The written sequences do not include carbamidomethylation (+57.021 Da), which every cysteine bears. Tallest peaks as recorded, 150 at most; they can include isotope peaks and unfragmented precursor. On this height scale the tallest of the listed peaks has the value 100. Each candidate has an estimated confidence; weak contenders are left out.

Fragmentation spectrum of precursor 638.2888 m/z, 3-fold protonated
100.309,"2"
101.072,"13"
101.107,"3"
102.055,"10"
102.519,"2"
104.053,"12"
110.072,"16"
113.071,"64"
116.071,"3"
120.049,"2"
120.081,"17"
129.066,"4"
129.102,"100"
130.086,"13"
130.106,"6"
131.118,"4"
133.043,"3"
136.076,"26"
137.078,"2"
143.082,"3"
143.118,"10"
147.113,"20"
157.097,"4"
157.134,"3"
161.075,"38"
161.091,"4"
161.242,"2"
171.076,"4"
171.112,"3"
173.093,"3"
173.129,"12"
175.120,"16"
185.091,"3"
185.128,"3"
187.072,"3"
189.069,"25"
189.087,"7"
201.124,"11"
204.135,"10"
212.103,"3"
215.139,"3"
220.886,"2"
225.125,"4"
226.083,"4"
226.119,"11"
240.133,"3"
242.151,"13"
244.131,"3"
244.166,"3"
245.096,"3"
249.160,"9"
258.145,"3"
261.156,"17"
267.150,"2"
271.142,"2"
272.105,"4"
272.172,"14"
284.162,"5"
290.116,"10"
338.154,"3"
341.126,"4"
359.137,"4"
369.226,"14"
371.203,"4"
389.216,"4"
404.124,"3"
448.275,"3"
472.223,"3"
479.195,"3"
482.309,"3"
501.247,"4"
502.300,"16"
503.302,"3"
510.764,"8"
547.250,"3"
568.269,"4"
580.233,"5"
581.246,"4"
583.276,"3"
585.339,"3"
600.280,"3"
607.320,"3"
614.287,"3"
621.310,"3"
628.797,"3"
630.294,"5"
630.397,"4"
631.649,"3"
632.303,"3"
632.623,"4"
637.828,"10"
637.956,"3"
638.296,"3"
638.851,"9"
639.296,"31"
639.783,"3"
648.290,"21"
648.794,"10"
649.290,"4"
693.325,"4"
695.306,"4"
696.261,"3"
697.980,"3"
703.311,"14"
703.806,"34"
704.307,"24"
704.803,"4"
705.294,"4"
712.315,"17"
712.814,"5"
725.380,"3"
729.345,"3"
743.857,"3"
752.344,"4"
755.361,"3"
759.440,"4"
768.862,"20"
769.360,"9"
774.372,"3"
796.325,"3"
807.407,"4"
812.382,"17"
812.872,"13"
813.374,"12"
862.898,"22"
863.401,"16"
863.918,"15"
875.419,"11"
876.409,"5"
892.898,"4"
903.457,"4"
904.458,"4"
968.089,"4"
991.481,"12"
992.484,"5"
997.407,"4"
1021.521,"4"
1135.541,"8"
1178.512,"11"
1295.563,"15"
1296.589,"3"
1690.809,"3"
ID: GMTSLQCDCTEKLQNK
How sure: near certain
Mods: only the fixed ones; Formula: C75H129N23O29S3; Calculated mass: 1911.8489 Da; Error: -2.2 ppm; Explained intensity: 48%; Bond coverage: 13 of 15; From protein: DCN1-like protein 5 (DCUN1D5, Q9BTE7); Protein's organism: Homo sapiens; Order not fixed by the main ion series: G1-M2, C9-T10
Identified fragments: 101.072 imm. Q, 101.107 imm. K, 102.055 imm. E, 104.053 imm. M, 129.102 y1-H2O, 130.086 y1-NH3, 130.106 y1-H2O isotope, 133.043 imm. C(cam), 147.113 y1, 161.075 a2, 189.069 b2, 244.131 y2-NH3, 261.156 y2, 272.105 b3-H2O, 290.116 b3, 359.137 b4-H2O, 371.203 y3-H2O, 389.216 y3, 404.124 int. QCD, 472.223 b5-H2O, 502.300 y4, 503.302 y4 isotope, 510.764 y8++, 568.269 y9++, 600.280 b6-H2O, 630.397 y5, 632.623 precursor-NH3+++, 648.290 y10++, 648.794 y10++ isotope, 703.311 y11-H2O++, 703.806 y11-NH3++, 704.307 y11-NH3++ isotope, 704.803 y11-NH3++ 2nd isotope, 712.315 y11++, 712.814 y11++ isotope, 759.440 y6, 768.862 y12++, 769.360 y12++ isotope, 812.382 y13++, 862.898 y14++, 863.401 y14++ isotope, 1135.541 y9, 1295.563 y10

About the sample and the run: The specimen is from Homo sapiens. The sample: material: cell line; strain: PEO1. The protease here was trypsin. Fragmentation = HCD.